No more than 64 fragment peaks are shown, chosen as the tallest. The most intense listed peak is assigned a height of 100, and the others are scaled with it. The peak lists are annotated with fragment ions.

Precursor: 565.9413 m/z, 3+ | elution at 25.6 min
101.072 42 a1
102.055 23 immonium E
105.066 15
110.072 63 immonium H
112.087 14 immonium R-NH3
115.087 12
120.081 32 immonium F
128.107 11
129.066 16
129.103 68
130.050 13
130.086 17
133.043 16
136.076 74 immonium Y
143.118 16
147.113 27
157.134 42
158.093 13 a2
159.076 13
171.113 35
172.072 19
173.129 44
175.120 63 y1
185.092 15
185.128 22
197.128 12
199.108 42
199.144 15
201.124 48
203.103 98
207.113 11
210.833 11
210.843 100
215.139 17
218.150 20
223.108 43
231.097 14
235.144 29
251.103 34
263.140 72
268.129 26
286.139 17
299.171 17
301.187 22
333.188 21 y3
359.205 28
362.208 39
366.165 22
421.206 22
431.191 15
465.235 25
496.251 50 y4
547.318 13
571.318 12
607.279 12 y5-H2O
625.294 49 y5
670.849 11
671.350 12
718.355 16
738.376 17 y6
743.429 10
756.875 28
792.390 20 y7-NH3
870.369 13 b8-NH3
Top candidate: QGTFHSTQAIEYGTR
Certainty: 90%
Alternatives: none in contention
PTMs: none; Elemental formula: C73H110N22O25; Mass error: +0.5 ppm; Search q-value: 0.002; Precursor neutral mass: 1694.802 Da

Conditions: Derived from Macrostomum lignano. Proteolysis: trypsin. MS2 spectra: HCD, acquired on Q Exactive.